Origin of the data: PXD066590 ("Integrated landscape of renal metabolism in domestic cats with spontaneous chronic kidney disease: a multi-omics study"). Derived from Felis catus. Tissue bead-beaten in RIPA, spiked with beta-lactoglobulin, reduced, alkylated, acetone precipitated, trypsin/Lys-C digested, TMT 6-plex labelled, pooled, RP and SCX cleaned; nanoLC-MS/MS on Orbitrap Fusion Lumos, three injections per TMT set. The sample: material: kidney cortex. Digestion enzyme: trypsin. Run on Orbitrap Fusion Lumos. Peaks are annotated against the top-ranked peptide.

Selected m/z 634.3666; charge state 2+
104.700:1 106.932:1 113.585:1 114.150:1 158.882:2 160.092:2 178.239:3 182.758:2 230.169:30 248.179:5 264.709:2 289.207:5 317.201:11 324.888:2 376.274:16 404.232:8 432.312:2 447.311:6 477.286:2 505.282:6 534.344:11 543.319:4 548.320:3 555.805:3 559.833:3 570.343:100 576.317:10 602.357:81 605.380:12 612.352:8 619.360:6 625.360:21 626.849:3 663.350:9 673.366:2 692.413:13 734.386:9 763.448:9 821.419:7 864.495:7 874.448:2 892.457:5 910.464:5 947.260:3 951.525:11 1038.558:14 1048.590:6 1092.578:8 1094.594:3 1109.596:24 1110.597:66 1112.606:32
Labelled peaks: whole tag = 230.169 | p-H2O^2+ = 625.360 | y1 = 376.274 | y5 = 692.413 | y4 = 605.380 | b1 = 317.201 | y3 = 534.344 | y8 = 951.525 | b4 = 576.317 | y6 = 763.448 | b5 = 663.350 | b6 = 734.386 | b2 = 404.232 | b7 = 821.419 | y7 = 864.495 | b3 = 505.282 | y2 = 447.311 | b8 = 892.457 | a1 = 289.207 | a4 = 548.320 | a3 = 477.286 | b8-H2O = 874.448
Candidates, best first: {"(+229.16)-SSTASASAK(+229.16)": "confident, 99%"}
Modifications: a TMT 6/10/11-plex tag on the N-terminus and a TMT 6/10/11-plex tag on K9
Chemical formula: C47[13C]8H96N12[15N]2O19
Monoisotopic mass: 1266.7185 Da
Intensity explained: 35%
Bond coverage: 8 of 8
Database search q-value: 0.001
Observed mass: 1266.719 Da
Peptide ends: one end was not made by the enzyme
Order not fixed by the main ion series: none